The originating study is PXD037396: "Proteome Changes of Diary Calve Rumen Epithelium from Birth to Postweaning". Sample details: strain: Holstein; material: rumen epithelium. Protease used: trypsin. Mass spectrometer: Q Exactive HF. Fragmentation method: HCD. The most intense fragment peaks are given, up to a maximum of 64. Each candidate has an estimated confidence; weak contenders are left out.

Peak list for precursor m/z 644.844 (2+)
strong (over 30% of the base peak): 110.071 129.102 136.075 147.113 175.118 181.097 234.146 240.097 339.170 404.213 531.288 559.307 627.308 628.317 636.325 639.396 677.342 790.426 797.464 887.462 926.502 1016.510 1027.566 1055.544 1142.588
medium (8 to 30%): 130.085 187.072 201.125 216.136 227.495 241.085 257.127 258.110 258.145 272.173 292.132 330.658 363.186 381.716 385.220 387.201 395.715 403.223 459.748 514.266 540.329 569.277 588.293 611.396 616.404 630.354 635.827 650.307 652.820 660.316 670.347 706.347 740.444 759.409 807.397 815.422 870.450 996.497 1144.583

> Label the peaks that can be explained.
234.15 y2; 1055.54 b10; 129.10 y1-18; 926.50 b9; 147.11 y1; 639.40 b6; 636.33 precursor-17^2; 797.46 b8; 1142.59 b11; 540.33 b5; 216.14 y2-18; 130.09 y1-17; 363.19 y3; 650.31 y6; 258.15 internal VTG; 740.44 b7; 611.40 a6

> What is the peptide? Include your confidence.
RANVVVTGEESK (confidence 99%)